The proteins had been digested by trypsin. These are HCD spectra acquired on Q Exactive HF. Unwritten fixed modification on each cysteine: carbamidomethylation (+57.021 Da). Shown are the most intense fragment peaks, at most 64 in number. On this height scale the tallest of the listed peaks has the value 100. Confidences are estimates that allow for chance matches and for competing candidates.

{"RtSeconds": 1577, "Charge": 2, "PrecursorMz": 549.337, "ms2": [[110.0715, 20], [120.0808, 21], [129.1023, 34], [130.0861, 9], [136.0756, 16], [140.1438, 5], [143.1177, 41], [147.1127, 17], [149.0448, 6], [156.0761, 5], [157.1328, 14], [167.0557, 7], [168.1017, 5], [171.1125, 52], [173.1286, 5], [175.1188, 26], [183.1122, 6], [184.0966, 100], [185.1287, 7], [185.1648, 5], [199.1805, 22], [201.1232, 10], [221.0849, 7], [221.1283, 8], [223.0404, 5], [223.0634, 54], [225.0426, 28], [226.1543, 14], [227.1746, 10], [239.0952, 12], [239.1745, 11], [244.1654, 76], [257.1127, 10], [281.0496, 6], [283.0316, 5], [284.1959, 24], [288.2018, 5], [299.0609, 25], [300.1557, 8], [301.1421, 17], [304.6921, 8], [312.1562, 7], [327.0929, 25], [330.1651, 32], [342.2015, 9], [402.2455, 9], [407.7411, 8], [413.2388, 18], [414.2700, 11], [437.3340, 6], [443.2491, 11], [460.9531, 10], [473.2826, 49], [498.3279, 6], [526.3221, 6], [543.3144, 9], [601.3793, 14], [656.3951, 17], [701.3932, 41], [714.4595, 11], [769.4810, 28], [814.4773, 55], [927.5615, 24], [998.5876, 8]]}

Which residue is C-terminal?
Arginine (R)

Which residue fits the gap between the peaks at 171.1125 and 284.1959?
A difference of 113.0834 is observed; it matches leucine or isoleucine (L/I), residue mass 113.0841.

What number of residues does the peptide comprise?
Residue count: 9.

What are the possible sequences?
VAILK[Succinyl]ANLR
Chance of being right: 0.99

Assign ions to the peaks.
814.4773,y6
171.1125,b2
473.2826,y4
701.3932,y5
143.1177,a2
175.1188,y1
284.1959,b3
927.5615,y7
413.2388,int. LK[Succinyl]A
402.2455,y3
407.7411,y6^2
526.3221,int. AILK[Succinyl]
288.2018,y2

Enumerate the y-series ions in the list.
y1, y2, y3, y4, y5, y6 and y7.

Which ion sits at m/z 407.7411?
m/z 407.7411 represents y6^2, namely the last 6 residues (LKANLR), charge 2+.

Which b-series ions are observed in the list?
b2 and b3.